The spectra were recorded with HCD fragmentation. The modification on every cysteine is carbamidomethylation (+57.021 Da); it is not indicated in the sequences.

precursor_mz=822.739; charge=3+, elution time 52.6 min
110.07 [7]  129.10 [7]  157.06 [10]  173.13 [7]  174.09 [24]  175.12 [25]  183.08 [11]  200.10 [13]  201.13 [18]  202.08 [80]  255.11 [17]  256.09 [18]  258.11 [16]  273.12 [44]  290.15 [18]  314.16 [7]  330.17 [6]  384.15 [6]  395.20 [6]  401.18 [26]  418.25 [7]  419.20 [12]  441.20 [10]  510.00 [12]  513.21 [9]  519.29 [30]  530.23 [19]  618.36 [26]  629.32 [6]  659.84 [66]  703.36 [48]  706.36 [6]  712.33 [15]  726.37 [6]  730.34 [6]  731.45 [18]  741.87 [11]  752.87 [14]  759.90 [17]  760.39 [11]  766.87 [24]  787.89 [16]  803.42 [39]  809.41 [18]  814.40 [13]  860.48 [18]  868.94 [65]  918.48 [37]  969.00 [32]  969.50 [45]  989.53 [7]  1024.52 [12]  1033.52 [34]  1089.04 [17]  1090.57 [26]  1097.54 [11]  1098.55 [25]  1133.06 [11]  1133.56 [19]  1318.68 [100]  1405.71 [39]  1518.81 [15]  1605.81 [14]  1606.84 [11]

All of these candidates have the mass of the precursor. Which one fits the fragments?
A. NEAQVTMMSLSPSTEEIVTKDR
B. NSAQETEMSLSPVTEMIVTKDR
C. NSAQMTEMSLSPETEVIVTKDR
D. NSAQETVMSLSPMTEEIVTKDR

The peptide is NSAQETVMSLSPMTEEIVTKDR (D). b and y ions matched in the spectrum: 10 for A, 16 for B, 13 for C and 29 for D.

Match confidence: high, 99%
Peak labels: 175.12 = y1, 290.15 = y2, 418.25 = y3, 519.29 = y4, 618.36 = y5, 731.45 = y6, 860.48 = y7, 989.53 = y8, 1090.57 = y9, 1318.68 = y11, 659.84 = y11(2+), 1405.71 = y12, 703.36 = y12(2+), 1518.81 = y13, 759.90 = y13(2+), 1605.81 = y14, 803.42 = y14(2+), 868.94 = y15(2+), 918.48 = y16(2+), 969.00 = y17(2+), 1033.52 = y18(2+), 1097.54 = y19(2+), 1133.06 = y20(2+), 202.08 = b2, 273.12 = b3, 401.18 = b4, 530.23 = b5, 730.34 = b7, 1089.04 = b20(2+), 1024.52 = y18-H2O(2+), 255.11 = b3-H2O, 256.09 = b3-NH3, 384.15 = b4-NH3, 513.21 = b5-NH3, 712.33 = b7-H2O, 174.09 = a2, 173.13 = internal TV-CO, 200.10 = internal AQ, 201.13 = internal TV, 258.11 = internal QE, 330.17 = internal ETV, 419.20 = internal TVMS, 969.50 = y17(2+) M+1, 1133.56 = y20(2+) M+1